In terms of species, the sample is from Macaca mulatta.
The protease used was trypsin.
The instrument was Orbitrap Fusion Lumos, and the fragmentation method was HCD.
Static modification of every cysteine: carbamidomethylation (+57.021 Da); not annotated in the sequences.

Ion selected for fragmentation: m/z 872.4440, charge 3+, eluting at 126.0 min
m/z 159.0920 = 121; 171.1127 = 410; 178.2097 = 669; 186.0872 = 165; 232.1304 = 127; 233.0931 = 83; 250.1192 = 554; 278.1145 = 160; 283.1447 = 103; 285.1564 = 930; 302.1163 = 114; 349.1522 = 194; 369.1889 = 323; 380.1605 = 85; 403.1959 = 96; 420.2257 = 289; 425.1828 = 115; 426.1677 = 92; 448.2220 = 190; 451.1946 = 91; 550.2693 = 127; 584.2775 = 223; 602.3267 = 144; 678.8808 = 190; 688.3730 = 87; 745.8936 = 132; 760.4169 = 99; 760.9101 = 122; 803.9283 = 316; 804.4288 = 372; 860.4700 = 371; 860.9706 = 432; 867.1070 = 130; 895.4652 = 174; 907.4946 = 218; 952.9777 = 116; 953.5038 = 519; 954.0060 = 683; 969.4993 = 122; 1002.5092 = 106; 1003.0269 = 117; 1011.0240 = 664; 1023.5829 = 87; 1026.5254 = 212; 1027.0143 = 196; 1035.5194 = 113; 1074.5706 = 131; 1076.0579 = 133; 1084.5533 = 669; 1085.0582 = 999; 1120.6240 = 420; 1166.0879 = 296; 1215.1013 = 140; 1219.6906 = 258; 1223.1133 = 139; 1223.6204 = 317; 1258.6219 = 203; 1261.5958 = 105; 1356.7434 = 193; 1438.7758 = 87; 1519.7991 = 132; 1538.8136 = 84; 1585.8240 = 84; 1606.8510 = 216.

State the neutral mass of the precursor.
Take the m/z, subtract 1.00728, multiply what remains by 3, and you get 2614.310 Da.

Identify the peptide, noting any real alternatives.
VANYFDWISYHVGRPLISQHNV, probability 99%

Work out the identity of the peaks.
immonium W	159.09
b2	171.11
internal AN	186.09
y2	232.13
internal NY-CO	250.12
internal NY	278.11
b3	285.16
internal DW	302.12
internal ANY	349.15
y3	369.19
a4	420.23
internal NYF	425.18
internal YFD	426.17
b4	448.22
internal WISY	550.27
y5	584.28
y12²⁺	678.88
y13²⁺	760.42
y14²⁺	803.93
y14²⁺ iso1	804.43
y15²⁺	860.47
y15²⁺ iso1	860.97
y8	907.49
y16²⁺	953.50
y16²⁺ iso1	954.01
y17-NH3²⁺	1002.51
y17²⁺	1011.02
y18-NH3²⁺	1076.06
y18²⁺	1084.55
y18²⁺ iso1	1085.06
y10	1120.62
y19²⁺	1166.09
y11	1219.69
y20²⁺	1223.11
y20²⁺ iso1	1223.62
y21²⁺	1258.62
y12	1356.74
y13	1519.80
y14	1606.85

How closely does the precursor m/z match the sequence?
Calculated m/z: 872.4433; error: +0.8 ppm.

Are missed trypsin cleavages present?
Zero missed sites.

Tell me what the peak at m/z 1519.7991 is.
m/z 1519.7991 corresponds to y13, i.e. the last 13 residues (YHVGRPLISQHNV), charge 1+.